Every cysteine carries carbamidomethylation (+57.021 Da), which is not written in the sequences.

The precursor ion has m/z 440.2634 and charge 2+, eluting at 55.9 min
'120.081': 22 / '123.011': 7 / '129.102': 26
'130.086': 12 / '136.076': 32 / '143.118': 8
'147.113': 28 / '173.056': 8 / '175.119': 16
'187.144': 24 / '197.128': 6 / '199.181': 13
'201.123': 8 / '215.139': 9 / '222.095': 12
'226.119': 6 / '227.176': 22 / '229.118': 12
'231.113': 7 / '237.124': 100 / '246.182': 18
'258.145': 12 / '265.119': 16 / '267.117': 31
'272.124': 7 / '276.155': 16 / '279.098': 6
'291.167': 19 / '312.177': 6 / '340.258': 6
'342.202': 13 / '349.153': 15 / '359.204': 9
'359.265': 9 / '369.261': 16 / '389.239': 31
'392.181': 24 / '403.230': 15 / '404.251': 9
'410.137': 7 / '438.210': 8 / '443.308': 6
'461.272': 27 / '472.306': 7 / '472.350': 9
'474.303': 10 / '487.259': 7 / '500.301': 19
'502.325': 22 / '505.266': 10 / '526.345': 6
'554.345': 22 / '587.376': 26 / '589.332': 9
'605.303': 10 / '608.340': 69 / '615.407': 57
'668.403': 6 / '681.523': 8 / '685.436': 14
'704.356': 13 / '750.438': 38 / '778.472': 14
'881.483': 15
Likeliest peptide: TYLILEK
Certainty: 99%
Calculated mass: 878.5113 Da | Mass error: +1.1 ppm | Matched intensity: 34% | Neutral mass: 878.512 Da | Order taken from the database: none
Matched peaks:
'120.081': 22 (?) / '123.011': 7 (?) / '129.102': 26 (y1-18)
'130.086': 12 (y1-17) / '136.076': 32 (Imm-Y) / '143.118': 8 (?)
'147.113': 28 (y1) / '173.056': 8 (?) / '175.119': 16 (?)
'187.144': 24 (?) / '197.128': 6 (?) / '199.181': 13 (?)
'201.123': 8 (?) / '215.139': 9 (?) / '222.095': 12 (?)
'226.119': 6 (?) / '227.176': 22 (?) / '229.118': 12 (?)
'231.113': 7 (?) / '237.124': 100 (a2) / '246.182': 18 (?)
'258.145': 12 (y2-18) / '265.119': 16 (b2) / '267.117': 31 (?)
'272.124': 7 (?) / '276.155': 16 (y2) / '279.098': 6 (?)
'291.167': 19 (?) / '312.177': 6 (?) / '340.258': 6 (int LIL)
'342.202': 13 (?) / '349.153': 15 (?) / '359.204': 9 (?)
'359.265': 9 (?) / '369.261': 16 (?) / '389.239': 31 (y3)
'392.181': 24 (?) / '403.230': 15 (?) / '404.251': 9 (?)
'410.137': 7 (?) / '438.210': 8 (?) / '443.308': 6 (?)
'461.272': 27 (?) / '472.306': 7 (?) / '472.350': 9 (?)
'474.303': 10 (?) / '487.259': 7 (?) / '500.301': 19 (?)
'502.325': 22 (y4) / '505.266': 10 (?) / '526.345': 6 (?)
'554.345': 22 (?) / '587.376': 26 (?) / '589.332': 9 (?)
'605.303': 10 (?) / '608.340': 69 (?) / '615.407': 57 (y5)
'668.403': 6 (?) / '681.523': 8 (?) / '685.436': 14 (?)
'704.356': 13 (?) / '750.438': 38 (?) / '778.472': 14 (y6)
'881.483': 15 (?)

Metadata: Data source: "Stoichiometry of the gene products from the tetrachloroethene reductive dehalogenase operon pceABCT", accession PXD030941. Protein digestion was performed with trypsin. Data acquired on Orbitrap Exploris 480.